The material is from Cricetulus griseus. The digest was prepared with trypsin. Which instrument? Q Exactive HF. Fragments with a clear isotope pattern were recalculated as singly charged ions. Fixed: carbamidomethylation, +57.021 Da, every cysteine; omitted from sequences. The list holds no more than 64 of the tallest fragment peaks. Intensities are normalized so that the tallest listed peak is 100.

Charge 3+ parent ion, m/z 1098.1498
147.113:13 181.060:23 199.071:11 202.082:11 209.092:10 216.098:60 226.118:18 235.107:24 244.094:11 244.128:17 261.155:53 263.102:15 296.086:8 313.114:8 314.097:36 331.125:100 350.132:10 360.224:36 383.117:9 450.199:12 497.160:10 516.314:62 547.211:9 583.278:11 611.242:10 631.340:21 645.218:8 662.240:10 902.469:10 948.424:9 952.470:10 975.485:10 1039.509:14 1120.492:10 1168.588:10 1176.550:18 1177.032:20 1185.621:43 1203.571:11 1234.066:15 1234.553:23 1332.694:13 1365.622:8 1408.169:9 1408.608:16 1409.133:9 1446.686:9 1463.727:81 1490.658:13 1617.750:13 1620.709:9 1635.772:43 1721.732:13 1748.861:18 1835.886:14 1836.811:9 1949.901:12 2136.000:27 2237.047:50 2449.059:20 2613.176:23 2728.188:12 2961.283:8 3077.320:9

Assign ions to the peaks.
147.113: y1; 261.155: y2; 360.224: y3; 516.314: y5; 631.340: y6; 902.469: y8; 1185.621: y11; 1332.694: y12; 1463.727: y13; 1635.772: y15; 1748.861: y16; 1835.886: y17; 2136.000: y20; 2237.047: y21; 1176.550: y22 2+; 3077.320: y28; 216.098: b2; 331.125: b3; 244.128: y2-NH3; 1168.588: y11-NH3; 199.071: b2-NH3; 313.114: b3-H2O; 314.097: b3-NH3; 547.211: b5-H2O; 662.240: b6-NH3; 202.082: int. SN; 235.107: int. FS; 244.094: int. QD; 263.102: int. DF; 350.132: int. DFS

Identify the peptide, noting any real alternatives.
SQDFSNFDDTGENSLGDMFSPVRDDGVVNK [confident]

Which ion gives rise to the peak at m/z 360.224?
m/z: 360.224 | Ion: y3 | Description: the last 3 residues (VNK), charge 1+

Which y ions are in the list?
y1, y2, y3, y5, y6, y8, y11, y12, y13, y15, y16, y17, y20, y21, y22 and y28.

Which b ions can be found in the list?
b2 and b3.